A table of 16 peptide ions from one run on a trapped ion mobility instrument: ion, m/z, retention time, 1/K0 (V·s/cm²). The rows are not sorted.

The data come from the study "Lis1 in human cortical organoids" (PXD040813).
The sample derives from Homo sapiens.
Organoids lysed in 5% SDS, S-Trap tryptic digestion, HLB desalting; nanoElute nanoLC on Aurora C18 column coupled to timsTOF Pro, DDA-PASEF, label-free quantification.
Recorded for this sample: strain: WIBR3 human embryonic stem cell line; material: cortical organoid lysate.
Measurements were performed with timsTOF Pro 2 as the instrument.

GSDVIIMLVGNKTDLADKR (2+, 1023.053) RT 55.4 min; 1/K0 = 1.208
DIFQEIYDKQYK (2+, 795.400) RT 56.0 min; 1/K0 = 1.011
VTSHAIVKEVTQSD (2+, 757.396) RT 24.7 min; 1/K0 = 0.971
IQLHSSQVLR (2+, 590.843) RT 21.2 min; 1/K0 = 0.896
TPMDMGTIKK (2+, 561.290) RT 18.3 min; 1/K0 = 0.841
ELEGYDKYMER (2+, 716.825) RT 32.8 min; 1/K0 = 0.971
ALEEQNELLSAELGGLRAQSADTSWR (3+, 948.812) RT 66.7 min; 1/K0 = 0.988
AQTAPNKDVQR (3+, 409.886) RT 4.0 min; 1/K0 = 0.701
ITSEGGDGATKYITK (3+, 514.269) RT 20.4 min; 1/K0 = 0.800
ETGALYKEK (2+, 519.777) RT 6.3 min; 1/K0 = 0.843
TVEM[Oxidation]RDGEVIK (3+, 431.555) RT 10.0 min; 1/K0 = 0.745
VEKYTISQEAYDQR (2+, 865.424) RT 24.2 min; 1/K0 = 1.034
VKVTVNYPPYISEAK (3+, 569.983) RT 45.3 min; 1/K0 = 0.823
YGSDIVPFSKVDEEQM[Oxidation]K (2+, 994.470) RT 43.8 min; 1/K0 = 1.106
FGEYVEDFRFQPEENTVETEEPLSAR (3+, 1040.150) RT 65.2 min; 1/K0 = 1.019
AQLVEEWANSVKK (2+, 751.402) RT 40.9 min; 1/K0 = 1.023